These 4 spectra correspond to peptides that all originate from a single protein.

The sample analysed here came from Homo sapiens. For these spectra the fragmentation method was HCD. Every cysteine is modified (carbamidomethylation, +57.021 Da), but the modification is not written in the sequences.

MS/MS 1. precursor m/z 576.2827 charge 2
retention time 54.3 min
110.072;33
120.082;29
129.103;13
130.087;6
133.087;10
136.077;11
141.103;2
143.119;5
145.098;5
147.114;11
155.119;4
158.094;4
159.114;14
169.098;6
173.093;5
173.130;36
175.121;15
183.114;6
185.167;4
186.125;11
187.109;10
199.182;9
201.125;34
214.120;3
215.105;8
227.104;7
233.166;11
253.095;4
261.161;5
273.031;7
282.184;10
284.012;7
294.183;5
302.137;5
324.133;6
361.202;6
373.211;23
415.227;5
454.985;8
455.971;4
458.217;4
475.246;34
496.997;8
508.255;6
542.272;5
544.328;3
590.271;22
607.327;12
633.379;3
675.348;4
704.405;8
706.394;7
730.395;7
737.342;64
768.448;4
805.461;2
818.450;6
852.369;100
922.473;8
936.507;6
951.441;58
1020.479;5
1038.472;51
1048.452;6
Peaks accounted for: 175.121 y1 +R; 361.202 y2 +W; 475.246 y3 +N; 590.271 y4 +D; 737.342 y5 +F; 852.369 y6 +D; 951.441 y7 +V; 1038.472 y8 +S; 201.125 b2 +LS; 415.227 b4 +VD; 158.094 y1-NH3; 458.217 y3-NH3; 183.114 b2-H2O; 282.184 b3-H2O; 173.130 a2; 159.114 SV-CO internal; 169.098 SV-H2O internal; 187.109 SV internal; 215.105 VD internal; 302.137 SVD internal; 120.082 imm(F)
Sequence: LSVDFDNWR (confidence 0.99)

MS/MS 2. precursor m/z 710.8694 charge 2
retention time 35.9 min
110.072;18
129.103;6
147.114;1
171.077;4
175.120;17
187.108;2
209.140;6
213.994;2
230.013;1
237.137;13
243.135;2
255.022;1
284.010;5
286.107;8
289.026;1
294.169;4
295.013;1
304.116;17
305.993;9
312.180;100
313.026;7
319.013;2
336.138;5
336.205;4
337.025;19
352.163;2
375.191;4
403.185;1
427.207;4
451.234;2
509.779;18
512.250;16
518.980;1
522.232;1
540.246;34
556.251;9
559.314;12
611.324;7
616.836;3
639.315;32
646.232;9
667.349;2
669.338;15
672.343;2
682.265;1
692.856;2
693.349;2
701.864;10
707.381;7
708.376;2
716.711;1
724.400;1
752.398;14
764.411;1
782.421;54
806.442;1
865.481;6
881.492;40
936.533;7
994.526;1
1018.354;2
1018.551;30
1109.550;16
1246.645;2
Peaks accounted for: 175.120 y1 +R; 312.180 y2 +H; 427.207 y3 +D; 556.251 y4 +E; 669.338 y5 +I; 782.421 y6 +L; 881.492 y7 +V; 1018.551 y8 +H; 509.779 y8²⁺; 559.314 y9²⁺ +V; 667.349 y11²⁺ +TD; 304.116 b3 +STD; 403.185 b4 +V; 540.246 b5 +H; 639.315 b6 +V; 752.398 b7 +L; 865.481 b8 +I; 994.526 b9 +E; 1109.550 b10 +D; 294.169 y2-H2O; 764.411 y6-H2O; 171.077 b2-H2O; 286.107 b3-H2O; 522.232 b5-H2O; 375.191 a4; 512.250 a5; 724.400 a7; 701.864 precursor-H2O²⁺; 209.140 VH-CO internal; 237.137 VH internal; 243.135 IE internal; 336.205 VHV internal; 352.163 DVH internal; 451.234 DVHV internal; 110.072 imm(H)
Sequence: STDVHVLIEDHR (confidence 0.99)

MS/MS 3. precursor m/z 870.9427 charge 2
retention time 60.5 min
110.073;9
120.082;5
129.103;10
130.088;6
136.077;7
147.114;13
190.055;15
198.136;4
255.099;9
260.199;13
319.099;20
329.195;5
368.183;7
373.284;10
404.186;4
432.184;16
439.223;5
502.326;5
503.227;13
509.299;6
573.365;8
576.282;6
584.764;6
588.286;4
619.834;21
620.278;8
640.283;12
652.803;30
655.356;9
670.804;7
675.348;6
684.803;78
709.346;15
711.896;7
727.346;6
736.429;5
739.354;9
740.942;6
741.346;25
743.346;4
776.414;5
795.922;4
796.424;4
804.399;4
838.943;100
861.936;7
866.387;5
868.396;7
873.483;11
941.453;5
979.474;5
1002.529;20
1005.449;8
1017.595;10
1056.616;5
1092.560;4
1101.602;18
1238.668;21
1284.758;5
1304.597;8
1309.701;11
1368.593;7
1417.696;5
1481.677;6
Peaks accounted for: 147.114 y1 +K; 260.199 y2 +L; 373.284 y3 +L; 502.326 y4 +E; 573.365 y5 +A; 736.429 y6 +Y; 873.483 y7 +H; 1002.529 y8 +E; 1101.602 y9 +V; 1238.668 y10 +H; 619.834 y10²⁺; 1309.701 y11 +A; 655.356 y11²⁺; 711.896 y12²⁺ +L; 776.414 y13²⁺ +E; 190.055 b1 +[Acetyl]-M[Oxidation]; 319.099 b2 +E; 432.184 b3 +L; 640.283 b5 +AH; 739.354 b6 +V; 868.396 b7 +E; 1005.449 b8 +H; 503.227 b8²⁺; 584.764 b9²⁺ +Y; 620.278 b10²⁺ +A; 1368.593 b11 +E; 684.803 b11²⁺; 1481.677 b12 +L; 741.346 b12²⁺; 129.103 y1-H2O; 130.088 y1-NH3; 255.099 b2-CH4SO; 368.183 b3-CH4SO; 439.223 b4-CH4SO; 576.282 b5-CH4SO; 675.348 b6-CH4SO; 804.399 b7-CH4SO; 941.453 b8-CH4SO; 1304.597 b11-CH4SO; 404.186 a3; 838.943 precursor-CH4SO²⁺; 861.936 precursor-H2O²⁺; 110.073 imm(H); 136.077 imm(Y)
Sequence: [Acetyl]-M[Oxidation]ELAHVEHYAELLK (confidence 0.99)

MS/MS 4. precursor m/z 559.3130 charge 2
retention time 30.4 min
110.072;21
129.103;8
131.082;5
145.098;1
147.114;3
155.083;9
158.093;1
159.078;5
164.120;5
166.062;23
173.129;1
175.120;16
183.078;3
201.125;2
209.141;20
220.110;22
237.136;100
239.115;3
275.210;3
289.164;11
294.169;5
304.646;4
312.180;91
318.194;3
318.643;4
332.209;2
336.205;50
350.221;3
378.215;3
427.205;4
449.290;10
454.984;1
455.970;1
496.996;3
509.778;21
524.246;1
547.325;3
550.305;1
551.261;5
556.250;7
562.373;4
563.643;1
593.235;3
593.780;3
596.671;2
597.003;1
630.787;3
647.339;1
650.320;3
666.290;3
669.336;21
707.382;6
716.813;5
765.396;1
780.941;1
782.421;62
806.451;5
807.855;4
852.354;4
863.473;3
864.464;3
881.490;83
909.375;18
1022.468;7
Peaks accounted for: 175.120 y1 +R; 312.180 y2 +H; 427.205 y3 +D; 556.250 y4 +E; 669.336 y5 +I; 782.421 y6 +L; 881.490 y7 +V; 509.778 y8²⁺ +H; 237.136 b2 +VH; 336.205 b3 +V; 449.290 b4 +L; 562.373 b5 +I; 806.451 b7 +ED; 158.093 y1-NH3; 294.169 y2-H2O; 765.396 y6-NH3; 863.473 y7-H2O; 864.464 y7-NH3; 318.194 b3-H2O; 209.141 a2; 550.305 precursor-H2O²⁺; 350.221 HVL internal; 110.072 imm(H)
Sequence: VHVLIEDHR (confidence 0.99)

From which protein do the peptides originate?
Putative protein PTGES3L (PTGES3L, E9PB15).

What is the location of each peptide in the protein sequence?
STDVHVLIEDHR (69-80), VHVLIEDHR (72-80), LSVDFDNWR (110-118), MELAHVEHYAELLK (126-139).

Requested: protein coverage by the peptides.
Residues covered: 35; residues in the protein: 166; coverage: 21%.